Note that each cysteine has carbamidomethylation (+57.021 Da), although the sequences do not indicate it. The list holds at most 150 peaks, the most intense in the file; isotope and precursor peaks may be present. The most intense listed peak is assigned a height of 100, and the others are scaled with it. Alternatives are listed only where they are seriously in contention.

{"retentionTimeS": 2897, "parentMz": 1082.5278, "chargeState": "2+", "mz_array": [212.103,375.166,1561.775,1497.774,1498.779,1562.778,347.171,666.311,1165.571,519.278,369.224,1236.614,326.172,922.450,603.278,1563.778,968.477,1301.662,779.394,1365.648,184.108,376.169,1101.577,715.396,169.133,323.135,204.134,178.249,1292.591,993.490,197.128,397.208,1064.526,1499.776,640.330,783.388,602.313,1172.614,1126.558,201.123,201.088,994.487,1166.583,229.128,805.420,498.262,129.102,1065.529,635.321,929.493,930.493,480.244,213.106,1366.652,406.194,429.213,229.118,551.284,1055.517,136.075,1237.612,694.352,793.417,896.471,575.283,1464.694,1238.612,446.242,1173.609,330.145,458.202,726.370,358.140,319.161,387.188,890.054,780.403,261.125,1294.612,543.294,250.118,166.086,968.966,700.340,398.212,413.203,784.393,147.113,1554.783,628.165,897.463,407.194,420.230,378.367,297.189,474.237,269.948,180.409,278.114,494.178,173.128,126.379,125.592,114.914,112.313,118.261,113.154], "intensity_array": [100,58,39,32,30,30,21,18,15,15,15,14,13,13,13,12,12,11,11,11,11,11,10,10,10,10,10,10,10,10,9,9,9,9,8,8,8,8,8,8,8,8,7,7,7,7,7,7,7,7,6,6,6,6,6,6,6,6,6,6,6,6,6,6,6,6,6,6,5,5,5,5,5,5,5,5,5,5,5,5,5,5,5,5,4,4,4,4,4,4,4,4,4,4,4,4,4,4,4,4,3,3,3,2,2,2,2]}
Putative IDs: {"VEPNYPVEATAAE(me)IM(ox)LSDGK": "90%"}
PTMs: methylation on E13 and oxidation on M15
Molecular formula: C94H150N22O34S
Precursor mass error: +0.2 ppm
Share of listed intensity explained: 56%
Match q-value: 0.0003
Ions assigned:
129.102 → y1-H2O
136.075 → immonium Y
147.113 → y1
201.123 → a2
204.134 → y2
229.118 → b2
319.161 → y3
326.172 → b3
375.166 → int. PNY
376.169 → int. PNY iso1
387.188 → int. TAAE(me)
397.208 → int. PVEA
398.212 → int. PVEA iso1
406.194 → y4
474.237 → int. NYPV
519.278 → y5
575.283 → a5
602.313 → y6-CH4SO
603.278 → b5
666.311 → y6
715.396 → y7-CH4SO
779.394 → y7
780.403 → y7 iso1
922.450 → y8
929.493 → y9-CH4SO
930.493 → y9-CH4SO iso1
968.477 → y18^2
993.490 → y9
994.487 → y9 iso1
1064.526 → y10
1065.529 → y10 iso1
1101.577 → y11-CH4SO
1165.571 → y11
1166.583 → y11 iso1
1172.614 → y12-CH4SO
1173.609 → y12-CH4SO iso1
1236.614 → y12
1237.612 → y12 iso1
1238.612 → y12 iso2
1301.662 → y13-CH4SO
1365.648 → y13
1366.652 → y13 iso1
1497.774 → y15-CH4SO
1498.779 → y15-CH4SO iso1
1499.776 → y15-CH4SO iso2
1561.775 → y15
1562.778 → y15 iso1
1563.778 → y15 iso2

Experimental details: Sample: Prevotella intermedia ATCC 25611 = DSM 20706. Recorded for this sample: strain: ATCC 25611. The digestion used trypsin. These spectra were measured on Orbitrap Fusion Lumos.